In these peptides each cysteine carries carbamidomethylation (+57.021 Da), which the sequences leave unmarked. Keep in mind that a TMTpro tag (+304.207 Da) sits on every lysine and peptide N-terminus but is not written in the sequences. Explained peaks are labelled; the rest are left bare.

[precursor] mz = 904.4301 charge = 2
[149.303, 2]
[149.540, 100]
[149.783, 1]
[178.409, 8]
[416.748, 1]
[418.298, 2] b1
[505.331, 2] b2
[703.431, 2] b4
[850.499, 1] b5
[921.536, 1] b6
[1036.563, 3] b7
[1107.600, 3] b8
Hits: {"ISPTFADAYSNM(ox)GN": 0.90}
Calculated monoisotopic mass: 1806.8419 Da
Precursor error: +2.1 ppm
Intensity explained: 11%
Bond coverage: 7 of 13
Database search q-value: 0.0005
Protein match: UDP-N-acetylglucosamine--peptide N-acetylglucosaminyltransferase 110 kDa subunit (OGT, O15294)
Measured neutral mass: 1806.846 Da
Termini: one end was not made by the enzyme
Stretches of unproven order: P3-T4, Y9-N14

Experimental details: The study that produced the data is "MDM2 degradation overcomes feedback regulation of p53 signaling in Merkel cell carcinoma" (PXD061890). Sample origin: Homo sapiens. Proteolysis was carried out with trypsin. How were the spectra acquired? On Orbitrap Fusion Lumos, using HCD.